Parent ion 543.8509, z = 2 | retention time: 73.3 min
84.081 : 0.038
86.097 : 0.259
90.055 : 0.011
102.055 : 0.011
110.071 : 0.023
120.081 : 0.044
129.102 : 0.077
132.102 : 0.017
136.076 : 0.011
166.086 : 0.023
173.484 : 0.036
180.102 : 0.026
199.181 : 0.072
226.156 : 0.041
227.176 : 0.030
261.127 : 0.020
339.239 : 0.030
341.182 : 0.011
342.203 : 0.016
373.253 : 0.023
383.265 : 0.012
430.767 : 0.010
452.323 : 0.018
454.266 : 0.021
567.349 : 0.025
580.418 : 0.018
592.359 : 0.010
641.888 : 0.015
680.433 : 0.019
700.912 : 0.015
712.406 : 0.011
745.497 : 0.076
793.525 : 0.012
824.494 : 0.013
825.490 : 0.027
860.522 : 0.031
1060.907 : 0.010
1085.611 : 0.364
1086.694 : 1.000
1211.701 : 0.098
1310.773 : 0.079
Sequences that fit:
* LLDPKILKF - 99%
PTMs: none
Precursor mass error: +2.2 ppm
Bond coverage: 6 of 8
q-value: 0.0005
Species: Homo sapiens
Residues the ladder does not order: P4-K5
Ions assigned:
immonium K-NH3: 84.08
immonium L/I: 86.10
immonium F: 120.08
y1: 166.09
a2: 199.18
b2: 227.18
internal PKI: 339.24
internal DPK: 341.18
b3: 342.20
y6++: 373.25
y7++: 430.77
internal PKIL: 452.32
internal LDPK: 454.27
b5: 567.35
internal PKILK: 580.42
b6: 680.43
y6: 745.50
b7: 793.53
y7: 860.52
prec: 1086.69

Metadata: The sample derives from Homo sapiens. Sample conditions: run type: fraction series; strain: SK-N-MC expressing HLA-A*02:01; material: cells; health: Ewing sarcoma; treatment: untreated; extract: HLA class I peptides (bb7.2 immunoprecipitation); fraction: 1. Protease digestion: not performed. Instrument of acquisition: Orbitrap Fusion.